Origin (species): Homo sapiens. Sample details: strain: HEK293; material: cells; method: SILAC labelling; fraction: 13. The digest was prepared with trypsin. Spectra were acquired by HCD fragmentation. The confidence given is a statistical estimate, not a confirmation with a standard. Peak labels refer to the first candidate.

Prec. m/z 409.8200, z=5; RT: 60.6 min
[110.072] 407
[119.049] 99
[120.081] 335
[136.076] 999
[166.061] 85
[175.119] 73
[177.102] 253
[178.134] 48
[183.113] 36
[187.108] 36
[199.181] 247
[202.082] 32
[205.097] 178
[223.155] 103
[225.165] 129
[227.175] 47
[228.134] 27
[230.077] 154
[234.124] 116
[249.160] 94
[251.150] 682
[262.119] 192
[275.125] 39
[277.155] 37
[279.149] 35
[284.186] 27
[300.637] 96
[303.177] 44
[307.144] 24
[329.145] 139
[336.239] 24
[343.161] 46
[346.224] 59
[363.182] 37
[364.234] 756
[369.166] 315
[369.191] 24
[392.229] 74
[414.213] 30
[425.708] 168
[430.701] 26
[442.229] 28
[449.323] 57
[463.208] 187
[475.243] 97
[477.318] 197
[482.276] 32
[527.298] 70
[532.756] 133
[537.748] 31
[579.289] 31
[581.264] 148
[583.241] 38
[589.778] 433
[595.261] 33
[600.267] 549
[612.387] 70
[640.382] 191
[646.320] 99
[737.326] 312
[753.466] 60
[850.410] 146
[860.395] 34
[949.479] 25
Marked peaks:
175.119: y1
303.177: y2
463.208: y3
600.267: y4
300.637: y4(2+)
737.326: y5
369.166: y5(2+)
850.410: y6
425.708: y6(2+)
949.479: y7
475.243: y7(2+)
532.756: y8(2+)
589.778: y9(2+)
646.320: y10(2+)
251.150: b2
364.234: b3
477.318: b4
640.382: b5
753.466: b6
583.241: y4-NH3
581.264: y9-NH3(2+)
346.224: b3-H2O
223.155: a2
336.239: a3
449.323: a4
612.387: a5
199.181: internal LI-CO
202.082: internal ND-CO
227.175: internal LI
228.134: internal IN
230.077: internal ND
249.160: internal IY-CO
275.125: internal HH
277.155: internal IY
329.145: internal NDV
343.161: internal IND
442.229: internal INDV
527.298: internal HLIY
110.072: immonium H
136.076: immonium Y
Candidate: LHLIYLINDVLHHC[Carbamidomethyl]QR via the M+1 peak
Confidence: good, 85%
Mods: carbamidomethylation on C14
Chemical formula: C92H146N28O23S
Monoisotopic mass: 2043.0836 Da
From protein: Calcium homeostasis endoplasmic reticulum protein (CHERP, Q8IWX8)
Residues: 212-227
Neutral mass: 2044.064 Da (M+1 peak)
Residues whose order the peaks leave open: L1-H2